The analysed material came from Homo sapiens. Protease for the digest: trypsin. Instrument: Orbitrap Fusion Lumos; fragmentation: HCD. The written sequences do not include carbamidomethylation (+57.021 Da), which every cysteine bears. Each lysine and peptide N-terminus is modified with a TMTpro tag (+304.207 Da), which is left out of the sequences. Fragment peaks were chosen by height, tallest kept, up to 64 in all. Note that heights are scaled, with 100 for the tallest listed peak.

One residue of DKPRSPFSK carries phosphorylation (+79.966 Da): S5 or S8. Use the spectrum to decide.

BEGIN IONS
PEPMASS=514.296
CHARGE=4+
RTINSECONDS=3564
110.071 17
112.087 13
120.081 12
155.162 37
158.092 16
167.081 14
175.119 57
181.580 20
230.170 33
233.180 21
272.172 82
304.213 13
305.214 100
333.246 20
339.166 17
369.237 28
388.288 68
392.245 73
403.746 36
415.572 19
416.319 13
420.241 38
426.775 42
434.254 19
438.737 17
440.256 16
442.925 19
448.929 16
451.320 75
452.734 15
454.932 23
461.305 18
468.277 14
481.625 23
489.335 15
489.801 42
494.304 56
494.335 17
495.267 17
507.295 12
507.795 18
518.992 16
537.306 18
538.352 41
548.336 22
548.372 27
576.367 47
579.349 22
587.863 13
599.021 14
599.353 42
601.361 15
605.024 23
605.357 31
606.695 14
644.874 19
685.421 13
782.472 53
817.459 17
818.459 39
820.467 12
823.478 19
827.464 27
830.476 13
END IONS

The peptide is DKPRS(ph)PFSK; the site is S5. S5, not S8, is consistent with y2 at 538.352, y3 at 685.421 and y4 at 782.472.

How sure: 99%
What each peak is: 305.214 -> intact tag | 451.320 -> y1 | 392.245 -> a1 | 782.472 -> y4 | 489.801 -> prec-H3PO4(4+) | 426.775 -> b2(2+) | 538.352 -> y2 | 420.241 -> b1 | 369.237 -> b4(3+) | 685.421 -> y3 | 587.863 -> b5-H3PO4(2+) | 112.087 -> imm. R-NH3 | 120.081 -> imm. F